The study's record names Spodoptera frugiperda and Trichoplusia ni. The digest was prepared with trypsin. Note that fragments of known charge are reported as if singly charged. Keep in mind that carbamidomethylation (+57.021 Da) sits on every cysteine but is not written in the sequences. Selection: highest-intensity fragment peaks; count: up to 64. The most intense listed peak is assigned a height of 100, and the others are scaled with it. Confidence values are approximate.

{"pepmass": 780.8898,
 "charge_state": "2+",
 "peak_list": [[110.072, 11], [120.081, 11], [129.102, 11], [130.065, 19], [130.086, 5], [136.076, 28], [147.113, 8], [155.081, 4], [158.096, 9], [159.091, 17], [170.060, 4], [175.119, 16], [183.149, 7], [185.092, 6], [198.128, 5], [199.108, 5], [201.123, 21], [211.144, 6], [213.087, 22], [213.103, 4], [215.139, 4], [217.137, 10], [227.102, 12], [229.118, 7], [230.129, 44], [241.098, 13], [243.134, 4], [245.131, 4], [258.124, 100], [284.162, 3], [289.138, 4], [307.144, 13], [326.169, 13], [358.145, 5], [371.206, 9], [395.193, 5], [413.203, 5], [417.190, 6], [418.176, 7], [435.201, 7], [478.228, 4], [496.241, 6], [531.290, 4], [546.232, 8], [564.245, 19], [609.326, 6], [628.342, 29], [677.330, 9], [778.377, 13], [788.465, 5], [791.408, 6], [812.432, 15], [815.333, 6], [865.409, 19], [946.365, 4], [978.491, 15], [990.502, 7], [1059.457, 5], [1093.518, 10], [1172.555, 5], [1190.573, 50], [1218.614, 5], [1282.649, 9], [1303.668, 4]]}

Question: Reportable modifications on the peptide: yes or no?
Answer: No modification to report.

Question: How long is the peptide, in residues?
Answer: Peptide length = 13 residues.

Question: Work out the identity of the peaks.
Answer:
- 147.11: y1
- 307.14: y2
- 435.20: y3
- 564.25: y4
- 677.33: y5
- 778.38: y6
- 865.41: y7
- 978.49: y8
- 1093.52: y9
- 1190.57: y10
- 1303.67: y11
- 258.12: b2
- 371.21: b3
- 129.10: y1-H2O
- 130.09: y1-NH3
- 417.19: y3-H2O
- 418.18: y3-NH3
- 546.23: y4-H2O
- 1172.56: y10-H2O
- 230.13: a2
- 183.15: LP-CO internal
- 185.09: PD-CO internal
- 201.12: LS internal
- 211.14: LP internal
- 213.09: PD internal
- 215.14: TI internal
- 229.12: DL internal
- 243.13: IE internal
- 326.17: LPD internal
- 413.20: PDLS internal
- 159.09: immonium W

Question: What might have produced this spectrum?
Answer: WALPDLSTIEQCK [99%]